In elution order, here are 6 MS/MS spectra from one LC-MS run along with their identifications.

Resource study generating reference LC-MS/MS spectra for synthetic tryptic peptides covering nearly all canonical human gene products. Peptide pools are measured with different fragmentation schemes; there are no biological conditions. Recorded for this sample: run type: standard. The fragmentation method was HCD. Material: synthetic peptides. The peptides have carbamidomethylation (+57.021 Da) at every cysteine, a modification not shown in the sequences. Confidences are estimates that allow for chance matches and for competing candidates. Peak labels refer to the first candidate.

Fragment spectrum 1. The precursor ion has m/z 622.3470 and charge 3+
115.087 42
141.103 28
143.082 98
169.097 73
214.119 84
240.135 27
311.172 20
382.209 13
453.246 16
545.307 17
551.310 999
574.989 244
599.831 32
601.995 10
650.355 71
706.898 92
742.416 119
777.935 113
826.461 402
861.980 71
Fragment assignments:
551.310 y11++
599.831 y12++
650.355 y13++
706.898 y14++
742.416 y15++
777.935 y16++
826.461 y17++
861.980 y18++
574.989 y18+++
143.082 b2+
214.119 b3+
311.172 b4+
382.209 b5+
453.246 b6+
115.087 a2+
141.103 internal-AP-CO
169.097 internal-AP
240.135 internal-AAP
Peptide: AAAPAALTPRGTASPGSQLK [fairly high]
Chemical formula: C80H137N25O26
Theoretical neutral mass: 1864.0167 Da
Order not fixed by the main ion series: R10-K20

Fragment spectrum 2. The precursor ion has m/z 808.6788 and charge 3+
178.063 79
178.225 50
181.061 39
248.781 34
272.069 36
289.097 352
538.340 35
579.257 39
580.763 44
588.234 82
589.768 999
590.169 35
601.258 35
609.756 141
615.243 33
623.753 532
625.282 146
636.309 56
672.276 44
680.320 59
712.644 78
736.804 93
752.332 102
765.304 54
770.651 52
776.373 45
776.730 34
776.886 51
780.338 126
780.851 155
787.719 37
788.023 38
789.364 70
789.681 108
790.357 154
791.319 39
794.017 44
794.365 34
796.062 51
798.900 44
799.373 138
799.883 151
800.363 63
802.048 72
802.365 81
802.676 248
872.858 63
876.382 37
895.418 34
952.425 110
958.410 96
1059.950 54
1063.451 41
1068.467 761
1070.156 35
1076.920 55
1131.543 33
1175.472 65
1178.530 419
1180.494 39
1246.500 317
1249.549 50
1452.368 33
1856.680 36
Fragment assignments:
680.320 y5+
895.418 y7+
952.425 y8+
1178.530 y10+
589.768 y10++
1249.549 y11+
625.282 y11++
1068.467 y18++
712.644 y18+++
289.097 b2+
1175.472 b9+
588.234 b9++
1246.500 b10+
623.753 b10++
672.276 b11++
736.804 b12++
765.304 b13++
872.858 b15++
1076.920 b18++
790.357 y6-H2O+
1063.451 y9-H2O+
580.763 y10-H2O++
1059.950 y18-NH3++
272.069 b2-NH3+
615.243 b10-NH3++
802.676 parent-H2O+++
Peptide: CQPCGKEEWAPEGSQTCFPR [fairly high]
Chemical formula: C101H150N30O34S3
Theoretical neutral mass: 2423.0093 Da
Order not fixed by the main ion series: C1-Q2, P3-W9, S14-Q15, T16-F18, P19-R20

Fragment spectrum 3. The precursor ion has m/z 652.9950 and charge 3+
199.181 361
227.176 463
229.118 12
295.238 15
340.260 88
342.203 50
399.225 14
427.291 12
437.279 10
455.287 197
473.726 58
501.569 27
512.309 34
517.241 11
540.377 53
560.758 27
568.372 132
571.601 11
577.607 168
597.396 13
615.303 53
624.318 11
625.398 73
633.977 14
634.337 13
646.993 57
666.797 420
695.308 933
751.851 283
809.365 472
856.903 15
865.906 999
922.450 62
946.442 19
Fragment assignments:
946.442 y10+
473.726 y10++
517.241 y11++
560.758 y12++
666.797 y14++
695.308 y15++
751.851 y16++
809.365 y17++
865.906 y18++
577.607 y18+++
922.450 y19++
615.303 y19+++
227.176 b2+
340.260 b3+
455.287 b4+
568.372 b5+
625.398 b6+
856.903 y18-H2O++
437.279 b4-H2O+
199.181 a2+
427.291 a4+
540.377 a5+
597.396 a6+
646.993 parent-H2O+++
229.118 internal-LD
342.203 internal-LLD
399.225 internal-LDLG
Peptide: LLLDLGPDSSPGGGGGCKEK [fairly high]
Chemical formula: C82H137N23O30S
Theoretical neutral mass: 1955.9622 Da
Order not fixed by the main ion series: P7-D8, P11-K20

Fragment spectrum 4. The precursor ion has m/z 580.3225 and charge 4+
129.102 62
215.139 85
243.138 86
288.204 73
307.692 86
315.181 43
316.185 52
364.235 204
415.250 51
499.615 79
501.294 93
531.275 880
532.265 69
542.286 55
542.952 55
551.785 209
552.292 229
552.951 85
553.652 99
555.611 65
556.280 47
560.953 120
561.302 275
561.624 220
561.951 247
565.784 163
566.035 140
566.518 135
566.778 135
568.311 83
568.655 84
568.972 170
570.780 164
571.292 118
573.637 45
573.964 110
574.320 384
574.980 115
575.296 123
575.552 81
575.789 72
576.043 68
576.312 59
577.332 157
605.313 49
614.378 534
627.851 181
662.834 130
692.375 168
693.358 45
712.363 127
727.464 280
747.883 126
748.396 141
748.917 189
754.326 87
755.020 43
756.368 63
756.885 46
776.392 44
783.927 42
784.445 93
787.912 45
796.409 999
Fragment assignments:
288.204 y2+
605.313 y10++
662.834 y11++
712.363 y12++
747.883 y13++
796.409 y14++
531.275 y14+++
568.972 y15+++
501.294 b4+
614.378 b5+
307.692 b5++
727.464 b6+
364.235 b6++
568.311 b15+++
Peptide: HHILILPAVDSYQKSVNDLR [fairly high]
Chemical formula: C104H168N30O30
Theoretical neutral mass: 2317.2543 Da
Order not fixed by the main ion series: H1-L4, S11-S15, V16-D18, L19-R20

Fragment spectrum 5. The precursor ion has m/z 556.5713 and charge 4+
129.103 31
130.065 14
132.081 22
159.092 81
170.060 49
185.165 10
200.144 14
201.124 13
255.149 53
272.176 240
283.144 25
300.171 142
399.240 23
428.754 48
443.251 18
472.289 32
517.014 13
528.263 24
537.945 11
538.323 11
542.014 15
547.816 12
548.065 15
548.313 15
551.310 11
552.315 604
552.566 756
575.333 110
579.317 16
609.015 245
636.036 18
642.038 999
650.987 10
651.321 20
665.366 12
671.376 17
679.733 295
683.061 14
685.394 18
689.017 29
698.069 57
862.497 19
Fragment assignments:
472.289 y4+
428.754 y8++
579.317 y11++
862.497 y16++
575.333 y16+++
609.015 y17+++
642.038 y18+++
679.733 y19+++
300.171 b2+
399.240 b3+
272.176 a2+
552.315 parent-NH3++++
201.124 internal-VT
159.092 immonium W
552.566 parent-NH3++++ iso1
Peptide: WLVTPVRTLATEAGQKPSLR [fairly high]
Chemical formula: C100H167N29O28
Theoretical neutral mass: 2222.2535 Da
Order not fixed by the main ion series: P5-L9, A10-E12, A13-K16, P17-R20

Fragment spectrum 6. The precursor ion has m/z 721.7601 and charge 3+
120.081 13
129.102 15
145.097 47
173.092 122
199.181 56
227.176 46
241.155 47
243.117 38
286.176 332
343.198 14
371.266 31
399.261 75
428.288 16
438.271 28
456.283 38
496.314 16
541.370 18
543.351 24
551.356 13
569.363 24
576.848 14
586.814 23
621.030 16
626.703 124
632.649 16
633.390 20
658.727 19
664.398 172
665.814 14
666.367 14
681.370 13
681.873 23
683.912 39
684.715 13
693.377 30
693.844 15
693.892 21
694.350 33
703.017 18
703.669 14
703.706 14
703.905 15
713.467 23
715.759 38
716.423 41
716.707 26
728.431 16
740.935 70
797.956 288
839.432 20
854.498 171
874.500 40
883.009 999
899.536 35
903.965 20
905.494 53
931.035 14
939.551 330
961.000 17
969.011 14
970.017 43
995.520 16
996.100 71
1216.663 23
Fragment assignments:
576.848 y10++
633.390 y11++
683.912 y12++
740.935 y13++
797.956 y14++
854.498 y15++
883.009 y16++
939.551 y17++
626.703 y17+++
996.100 y18++
664.398 y18+++
173.092 b2+
286.176 b3+
399.261 b4+
456.283 b5+
569.363 b6+
874.500 y16-NH3++
931.035 y17-NH3++
438.271 b5-H2O+
551.356 b6-H2O+
145.097 a2+
371.266 a4+
428.288 a5+
541.370 a6+
715.759 parent-H2O+++
199.181 internal-LL-CO
227.176 internal-LL
Peptide: TALLGLNNTLAIELAPRNIR [fairly high]
Chemical formula: C95H167N29O28
Theoretical neutral mass: 2162.2535 Da
Order not fixed by the main ion series: T1-A2, A11-R20